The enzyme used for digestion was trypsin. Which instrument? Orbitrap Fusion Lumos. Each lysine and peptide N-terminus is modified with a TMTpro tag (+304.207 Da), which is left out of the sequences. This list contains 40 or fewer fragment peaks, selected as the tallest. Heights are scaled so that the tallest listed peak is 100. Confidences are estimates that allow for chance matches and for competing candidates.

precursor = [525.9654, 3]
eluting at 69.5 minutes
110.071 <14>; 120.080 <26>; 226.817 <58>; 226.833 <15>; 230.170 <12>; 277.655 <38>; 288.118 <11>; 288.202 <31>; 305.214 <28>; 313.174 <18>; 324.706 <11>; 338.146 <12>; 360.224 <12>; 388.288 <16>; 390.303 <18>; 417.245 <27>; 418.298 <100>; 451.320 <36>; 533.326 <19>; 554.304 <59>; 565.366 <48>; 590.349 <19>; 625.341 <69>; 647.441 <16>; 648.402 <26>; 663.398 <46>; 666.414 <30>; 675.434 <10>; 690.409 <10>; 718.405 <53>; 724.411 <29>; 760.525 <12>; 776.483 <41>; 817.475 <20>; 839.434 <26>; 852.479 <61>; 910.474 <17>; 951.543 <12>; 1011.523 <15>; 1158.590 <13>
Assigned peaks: y2 = 288.202, y3 = 417.245, y4 = 554.304, y4^2 = 277.655, y5 = 625.341, y5^2 = 313.174, y6 = 724.411, y7 = 839.434, y8 = 910.474, y9 = 1011.523, y10 = 1158.590, b1 = 418.298, b2 = 565.366, b3 = 666.414, b5 = 852.479, b6 = 951.543, b3-H2O = 648.402, a1 = 390.303, internal TAD = 288.118, internal AHE = 338.146, imm(H) = 110.071, imm(F) = 120.080, cleaved tag = 305.214
Peptide: LFTADVAHELR
Match confidence: near certain, 99%
Formula: C65[13C]7H115N17[15N]2O20; Theoretical neutral mass: 1574.8741 Da; Precursor error: +0.2 ppm; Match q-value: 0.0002; Residues the ladder does not order: L10-R11